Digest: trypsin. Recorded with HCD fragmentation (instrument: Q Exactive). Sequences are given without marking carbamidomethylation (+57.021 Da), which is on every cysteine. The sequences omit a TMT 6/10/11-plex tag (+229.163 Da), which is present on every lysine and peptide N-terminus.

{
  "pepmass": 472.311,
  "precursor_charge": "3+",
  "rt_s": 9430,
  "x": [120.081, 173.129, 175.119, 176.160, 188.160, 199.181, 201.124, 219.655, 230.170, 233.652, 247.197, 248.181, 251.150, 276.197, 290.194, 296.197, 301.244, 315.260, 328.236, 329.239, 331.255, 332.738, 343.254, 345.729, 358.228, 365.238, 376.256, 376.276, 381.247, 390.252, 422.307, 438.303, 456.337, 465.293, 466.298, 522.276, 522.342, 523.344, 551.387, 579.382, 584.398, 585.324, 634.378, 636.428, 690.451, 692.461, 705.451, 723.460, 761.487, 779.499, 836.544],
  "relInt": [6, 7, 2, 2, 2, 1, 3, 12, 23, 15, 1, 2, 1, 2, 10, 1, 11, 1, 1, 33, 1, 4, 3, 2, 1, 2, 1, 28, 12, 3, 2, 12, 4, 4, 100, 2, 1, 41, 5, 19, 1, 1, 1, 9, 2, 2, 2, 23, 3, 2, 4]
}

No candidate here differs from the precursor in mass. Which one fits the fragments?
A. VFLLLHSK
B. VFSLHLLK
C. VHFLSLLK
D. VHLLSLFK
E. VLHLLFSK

Option D: VHLLSLFK. Matched b and y ion counts: 2 for A, 2 for B, 4 for C, 13 for D and 7 for E.

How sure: secure
Peak assignments:
466.298 → b2
523.344 → y2
329.239 → b1
376.276 → y1
230.170 → intact tag
723.460 → y4
579.382 → b3
233.652 → b2(2+)
438.303 → a2
381.247 → b5-18(2+)
301.244 → a1
290.194 → b3(2+)
636.428 → y3
173.129 → int. LS-28
120.081 → imm F
551.387 → a3
836.544 → y5
201.124 → int. LS
390.252 → b5(2+)
761.487 → b5-18
692.461 → b4
705.451 → y4-18
779.499 → b5
251.150 → int. HL